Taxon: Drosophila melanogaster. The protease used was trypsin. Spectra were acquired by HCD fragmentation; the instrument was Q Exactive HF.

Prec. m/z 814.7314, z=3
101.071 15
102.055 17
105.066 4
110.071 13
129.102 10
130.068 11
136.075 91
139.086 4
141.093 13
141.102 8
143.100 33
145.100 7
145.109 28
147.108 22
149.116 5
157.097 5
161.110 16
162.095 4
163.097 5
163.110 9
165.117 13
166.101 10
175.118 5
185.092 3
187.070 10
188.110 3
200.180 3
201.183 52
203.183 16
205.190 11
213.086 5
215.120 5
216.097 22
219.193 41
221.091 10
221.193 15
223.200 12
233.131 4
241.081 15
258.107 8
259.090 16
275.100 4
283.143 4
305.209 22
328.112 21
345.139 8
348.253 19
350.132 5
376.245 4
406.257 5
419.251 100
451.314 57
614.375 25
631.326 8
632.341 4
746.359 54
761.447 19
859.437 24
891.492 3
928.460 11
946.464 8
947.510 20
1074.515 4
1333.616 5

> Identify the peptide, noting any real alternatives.
[+304.2054]-NPDDISQEEYGEFYK[+304.2054] (prob. 99%)

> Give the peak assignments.
451.314 y1+
614.375 y2+
761.447 y3+
947.510 y5+
419.251 b1+
631.326 b3+
746.359 b4+
859.437 b5+
946.464 b6+
1074.515 b7+
928.460 b6-H2O+
185.092 int PD-CO
187.070 int GE
213.086 int PD
216.097 int SQ
221.091 int YG
241.081 int EE-H2O
258.107 int QE
259.090 int EE
328.112 int PDD
345.139 int SQE
350.132 int EYG
101.071 imm. Q
102.055 imm. E
136.075 imm. Y
305.209 whole tag

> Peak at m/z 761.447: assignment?
The ion at m/z 761.447 is y3+, corresponding to the last 3 residues (FYK), charge 1+.

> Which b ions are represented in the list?
b1, b3, b4, b5, b6 and b7.

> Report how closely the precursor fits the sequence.
-5.1 ppm, based on a calculated m/z of 814.7355.

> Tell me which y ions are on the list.
y1, y2, y3 and y5.